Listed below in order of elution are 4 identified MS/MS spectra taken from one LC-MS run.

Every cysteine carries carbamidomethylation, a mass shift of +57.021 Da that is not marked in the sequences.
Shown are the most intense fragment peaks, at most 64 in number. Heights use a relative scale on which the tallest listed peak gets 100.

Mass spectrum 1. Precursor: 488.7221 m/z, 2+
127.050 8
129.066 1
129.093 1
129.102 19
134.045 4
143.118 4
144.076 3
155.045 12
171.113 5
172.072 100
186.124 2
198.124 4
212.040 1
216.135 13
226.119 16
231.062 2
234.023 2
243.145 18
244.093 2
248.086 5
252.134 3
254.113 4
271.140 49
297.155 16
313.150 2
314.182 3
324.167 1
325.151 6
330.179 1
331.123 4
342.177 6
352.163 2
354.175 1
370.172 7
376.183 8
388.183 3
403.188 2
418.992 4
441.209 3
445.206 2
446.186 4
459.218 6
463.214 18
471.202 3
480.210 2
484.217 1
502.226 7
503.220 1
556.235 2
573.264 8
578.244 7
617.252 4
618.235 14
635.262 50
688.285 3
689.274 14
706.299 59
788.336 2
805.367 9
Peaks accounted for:
ion	m/z
y1	134.045
y2	248.086
y3	376.183
y4	463.214
y5	578.244
y6	635.262
y7	706.299
y8	805.367
y8^2	403.188
b2	172.072
b3	271.140
b4	342.177
y2-NH3	231.062
y4-H2O	445.206
y4-NH3	446.186
y6-H2O	617.252
y6-NH3	618.235
y7-H2O	688.285
y7-NH3	689.274
y8-NH3	788.336
b2-NH3	155.045
b3-NH3	254.113
b4-H2O	324.167
b4-NH3	325.151
a2	144.076
a3	243.145
a4	314.182
p-NH3^2	480.210
int AG	129.066
int VA-CO	143.118
int VA	171.113
int SK-H2O	198.124
int SK	216.135
int AGD	244.093
int SKN	330.179
int AGDS	331.123
int GDSK	388.183
Suggested sequence: GNVAGDSKND
Confidence: 99%
Modified residues: none | Calculated monoisotopic mass: 975.4258 Da | Matched intensity: 79%

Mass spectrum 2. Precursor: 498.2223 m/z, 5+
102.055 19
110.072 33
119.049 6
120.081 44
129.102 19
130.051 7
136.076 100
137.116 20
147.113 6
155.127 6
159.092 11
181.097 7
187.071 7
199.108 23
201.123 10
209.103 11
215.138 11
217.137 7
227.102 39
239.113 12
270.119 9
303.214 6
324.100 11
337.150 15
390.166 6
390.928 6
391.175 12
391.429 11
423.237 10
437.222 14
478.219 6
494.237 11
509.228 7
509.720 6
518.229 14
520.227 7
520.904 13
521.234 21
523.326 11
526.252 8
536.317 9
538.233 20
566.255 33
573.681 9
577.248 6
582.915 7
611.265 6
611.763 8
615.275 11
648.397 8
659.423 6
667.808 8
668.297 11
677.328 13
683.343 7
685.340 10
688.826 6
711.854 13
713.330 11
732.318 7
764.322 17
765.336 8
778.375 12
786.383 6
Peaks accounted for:
ion	m/z
y2	270.119
y4	478.219
y5	615.275
y9^2	518.229
y11^2	611.265
y12^2	667.808
y13^2	732.318
y14^3	520.904
b2	324.100
b4	538.233
b6	764.322
y9-NH3^2	509.720
b4-H2O	520.227
int PEY	390.166
int PELGE	526.252
Imm-E	102.055
Imm-H	110.072
Imm-Y	136.076
y14^3 isotope	521.234
y11^2 isotope	611.763
Suggested sequence: YCLTPEYPELGEPAHN[+0.9840]HHAHN
Confidence: 99%
Modified residues: deamidation on N16 | Calculated monoisotopic mass: 2486.0710 Da | Matched intensity: 39% | From protein: Calponin-1 (CNN1, P51911) | Location: 272-292

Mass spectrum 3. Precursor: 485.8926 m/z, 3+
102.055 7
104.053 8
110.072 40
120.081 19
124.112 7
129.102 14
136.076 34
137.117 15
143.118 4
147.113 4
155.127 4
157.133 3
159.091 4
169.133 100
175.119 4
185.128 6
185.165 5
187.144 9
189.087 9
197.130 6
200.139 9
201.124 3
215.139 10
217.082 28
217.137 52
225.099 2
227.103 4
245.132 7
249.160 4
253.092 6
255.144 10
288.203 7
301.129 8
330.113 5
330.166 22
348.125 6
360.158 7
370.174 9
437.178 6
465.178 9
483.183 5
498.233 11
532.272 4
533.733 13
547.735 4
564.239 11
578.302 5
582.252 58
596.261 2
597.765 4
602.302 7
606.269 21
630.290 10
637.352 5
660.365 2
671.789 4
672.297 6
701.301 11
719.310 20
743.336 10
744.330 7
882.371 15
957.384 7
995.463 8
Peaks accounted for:
ion	m/z
y2	255.144
y3	370.174
y5	582.252
y6	719.310
y6^2	360.158
y7	882.371
y8	995.463
y8^2	498.233
y10^2	606.269
y11^2	671.789
b2	245.132
y5-H2O	564.239
y6-H2O	701.301
a2	217.137
int SE-CO	189.087
int SE	217.082
int DH-CO	225.099
int DH	253.092
int YH	301.129
int SEL	330.166
Imm-E	102.055
Imm-M	104.053
Imm-H	110.072
Imm-Y	136.076
y11^2 isotope	672.297
Suggested sequence: LMSELYHPDDHV
Confidence: 99%
Modified residues: none | Calculated monoisotopic mass: 1454.6500 Da | Matched intensity: 54% | From protein: Translation initiation factor eIF2B subunit beta (EIF2B2, P49770) | Location: 339-350

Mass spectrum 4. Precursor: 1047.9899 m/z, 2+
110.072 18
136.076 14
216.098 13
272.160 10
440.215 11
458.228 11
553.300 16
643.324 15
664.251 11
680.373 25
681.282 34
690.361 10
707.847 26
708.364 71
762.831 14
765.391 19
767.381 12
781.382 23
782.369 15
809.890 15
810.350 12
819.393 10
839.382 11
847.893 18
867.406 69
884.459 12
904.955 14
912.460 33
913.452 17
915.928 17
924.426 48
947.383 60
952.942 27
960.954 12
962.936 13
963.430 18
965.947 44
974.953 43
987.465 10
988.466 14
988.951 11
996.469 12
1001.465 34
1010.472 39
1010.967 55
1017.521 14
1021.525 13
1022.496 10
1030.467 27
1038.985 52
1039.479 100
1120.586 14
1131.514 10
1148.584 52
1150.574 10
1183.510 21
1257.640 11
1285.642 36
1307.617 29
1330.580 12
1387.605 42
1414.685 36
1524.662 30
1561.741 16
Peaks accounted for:
ion	m/z
y7	681.282
y9	947.383
y11	1183.510
y12	1330.580
y13	1387.605
y14	1524.662
y14^2	762.831
y16^2	847.893
y18^2	962.936
b3	272.160
b5	458.228
b7	708.364
b8	765.391
b9	912.460
b11	1148.584
b12	1285.642
b12^2	643.324
b13	1414.685
b13^2	707.847
b14	1561.741
b14^2	781.382
b15^2	809.890
b16^2	867.406
b17^2	924.426
b18^2	974.953
b19^2	1010.472
y7-NH3	664.251
y16-NH3^2	839.382
y19-NH3^2	1010.967
b5-H2O	440.215
b6-H2O	553.300
b7-H2O	690.361
b17-NH3^2	915.928
b18-H2O^2	965.947
b19-H2O^2	1001.465
a7	680.373
a9	884.459
a11	1120.586
p-H2O^2	1038.985
p-NH3^2	1039.479
int NT	216.098
Imm-H	110.072
y18^2 isotope	963.430
Suggested sequence: GLTEGLHGFHVHEFGDNTAG
Confidence: 99%
Modified residues: none | Calculated monoisotopic mass: 2093.9555 Da | Matched intensity: 81% | From protein: Superoxide dismutase [Cu-Zn] (SOD1, P00441) | Location: 38-57

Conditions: In terms of species, the sample is from Homo sapiens. Recorded for this sample: material: prostate tissue, FFPE radical prostatectomy; extract: whole cell protein extract, FASP digest; method: super-SILAC spike-in, SAX fractionation, Q Exactive. Fragmentation was done with HCD.